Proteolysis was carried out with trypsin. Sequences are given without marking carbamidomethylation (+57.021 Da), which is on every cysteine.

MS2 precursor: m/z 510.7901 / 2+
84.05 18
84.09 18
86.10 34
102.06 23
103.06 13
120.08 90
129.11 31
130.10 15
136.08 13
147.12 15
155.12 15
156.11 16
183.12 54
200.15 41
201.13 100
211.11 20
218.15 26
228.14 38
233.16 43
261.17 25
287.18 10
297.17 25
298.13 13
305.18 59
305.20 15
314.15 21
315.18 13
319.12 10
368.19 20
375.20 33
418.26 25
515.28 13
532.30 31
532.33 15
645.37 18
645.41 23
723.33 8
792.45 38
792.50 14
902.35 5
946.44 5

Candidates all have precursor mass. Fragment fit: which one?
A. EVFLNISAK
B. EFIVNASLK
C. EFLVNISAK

EVFLNISAK, choice A. Matches among the b and y ions: 7 for A, 3 for B and 5 for C.

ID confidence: 0.99
Identified fragments: y1+ (147.12), a2+ (201.13), b2-H2O+ (211.11), y2+ (218.15), y3-H2O+ (287.18), y3+ (305.18), FLN internal (375.20), y4+ (418.26), y5-NH3+ (515.28), y5+ (532.30), y6+ (645.41), y7+ (792.45)